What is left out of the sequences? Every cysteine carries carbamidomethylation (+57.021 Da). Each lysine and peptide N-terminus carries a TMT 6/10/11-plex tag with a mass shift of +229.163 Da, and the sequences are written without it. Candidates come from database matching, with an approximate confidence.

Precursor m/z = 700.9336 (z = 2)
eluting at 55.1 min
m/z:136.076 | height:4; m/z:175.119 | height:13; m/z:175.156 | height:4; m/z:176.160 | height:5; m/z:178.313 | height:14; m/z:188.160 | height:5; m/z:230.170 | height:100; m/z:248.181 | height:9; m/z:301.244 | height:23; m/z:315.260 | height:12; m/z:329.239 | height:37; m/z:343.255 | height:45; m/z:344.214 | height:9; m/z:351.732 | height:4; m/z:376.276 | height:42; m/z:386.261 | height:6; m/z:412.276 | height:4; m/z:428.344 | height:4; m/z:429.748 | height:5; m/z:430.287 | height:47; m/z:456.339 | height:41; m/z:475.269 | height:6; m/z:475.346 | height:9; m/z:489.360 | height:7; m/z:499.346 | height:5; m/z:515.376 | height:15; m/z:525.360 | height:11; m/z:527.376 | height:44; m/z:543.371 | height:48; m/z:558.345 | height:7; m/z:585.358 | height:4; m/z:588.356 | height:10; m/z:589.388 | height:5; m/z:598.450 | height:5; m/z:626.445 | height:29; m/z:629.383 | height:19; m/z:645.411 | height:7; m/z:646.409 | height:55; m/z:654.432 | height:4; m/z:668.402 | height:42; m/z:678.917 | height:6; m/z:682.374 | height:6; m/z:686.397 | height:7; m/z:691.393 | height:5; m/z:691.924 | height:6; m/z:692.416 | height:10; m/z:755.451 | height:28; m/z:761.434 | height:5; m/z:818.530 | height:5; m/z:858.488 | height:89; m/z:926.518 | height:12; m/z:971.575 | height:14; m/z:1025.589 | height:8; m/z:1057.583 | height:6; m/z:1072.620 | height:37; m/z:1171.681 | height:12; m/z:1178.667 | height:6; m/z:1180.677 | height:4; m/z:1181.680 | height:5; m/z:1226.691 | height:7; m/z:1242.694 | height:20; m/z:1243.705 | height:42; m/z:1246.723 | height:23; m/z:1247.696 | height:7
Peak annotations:
230.170: tag ion
301.244: a1
329.239: b1
376.276: y1
412.276: b2-H2O
429.748: y6++
430.287: b2
475.346: y2
515.376: a3
525.360: b3-H2O
543.371: b3
589.388: y3
629.383: y4-NH3
646.409: y4
691.924: parent-H2O++
692.416: parent-NH3++
755.451: b5
761.434: y5
858.488: y6
926.518: b7
971.575: y7
1025.589: b8
1072.620: y8
Top candidate: VTLPDGNVK
Certainty: 0.99
Also possible: none found
PTMs: only the fixed ones; Calculated monoisotopic mass: 1399.8441 Da; Share of listed intensity explained: 55%; Bond coverage: 8 of 8; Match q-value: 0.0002; Order not shown by the fragments: none

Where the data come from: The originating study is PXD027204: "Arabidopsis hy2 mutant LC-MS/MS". Biological source: Arabidopsis thaliana. Seedlings lysed in urea/SDS buffer, FASP digestion, TMT6 labelling, offline pre-fractionation on Ultimate 3000, nano-LC-MS/MS on Orbitrap Fusion Lumos with EASY-nLC; Proteome Discoverer 2.1 and Scaffold Q+. Conditions of this sample: strain: Col-4; material: seedlings; genotype: wild type; medium: half-strength Murashige and Skoog, 1% sucrose, agar; fraction: 5. The peptides result from digestion with trypsin. Acquisition details: instrument Orbitrap Fusion Lumos, fragmentation HCD.